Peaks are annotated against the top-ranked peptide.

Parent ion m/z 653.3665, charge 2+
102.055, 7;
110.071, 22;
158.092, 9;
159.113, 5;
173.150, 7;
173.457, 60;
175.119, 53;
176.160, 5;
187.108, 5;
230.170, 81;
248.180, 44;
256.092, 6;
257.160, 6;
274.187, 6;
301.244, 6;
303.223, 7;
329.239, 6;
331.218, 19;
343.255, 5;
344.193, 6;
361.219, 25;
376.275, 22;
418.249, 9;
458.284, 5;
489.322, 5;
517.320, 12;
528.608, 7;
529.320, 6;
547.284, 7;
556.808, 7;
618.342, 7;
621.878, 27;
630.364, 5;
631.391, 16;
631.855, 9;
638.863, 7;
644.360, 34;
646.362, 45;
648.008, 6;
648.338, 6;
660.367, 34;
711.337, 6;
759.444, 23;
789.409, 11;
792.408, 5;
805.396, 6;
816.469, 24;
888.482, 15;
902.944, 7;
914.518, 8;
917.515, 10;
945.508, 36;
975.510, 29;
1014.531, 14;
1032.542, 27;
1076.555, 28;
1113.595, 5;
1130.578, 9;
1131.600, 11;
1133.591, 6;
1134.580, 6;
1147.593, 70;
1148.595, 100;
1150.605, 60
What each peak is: 175.119 [y1], 274.187 [y2], 361.219 [y3], 547.284 [y5], 660.367 [y6], 789.409 [y7], 888.482 [y8], 975.510 [y9], 331.218 [b1], 418.249 [b2], 517.320 [b3], 646.362 [b4], 759.444 [b5], 816.469 [b6], 945.508 [b7], 1032.542 [b8], 1131.600 [b9], 158.092 [y1-NH3], 257.160 [y2-NH3], 344.193 [y3-NH3], 1014.531 [b8-H2O], 1113.595 [b9-H2O], 303.223 [a1], 489.322 [a3], 917.515 [a7], 644.360 [prec-H2O++], 159.113 [int(SV-CO)], 187.108 [int(SV)], 102.055 [immonium E], 230.170 [cleaved tag]
Peptide call: [TMT6plex]-TSVEIGESVR (prob. 0.99)
Elemental formula: C52[13C]4H97N14[15N]O20
Precursor error: +3.5 ppm
Bonds covered: 9 of 9
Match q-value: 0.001
Protein match: Ribose-phosphate pyrophosphokinase 2 (PRPS2, P11908)
Position in protein: 40-49
Observed mass: 1304.718 Da

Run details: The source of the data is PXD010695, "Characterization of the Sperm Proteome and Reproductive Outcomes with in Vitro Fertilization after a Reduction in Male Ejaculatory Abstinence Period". Source species: Homo sapiens. Sample conditions: material: sperm from semen; clinical group: normal. Protease: trypsin. Fragmentation was carried out by HCD, with Orbitrap Fusion as the instrument.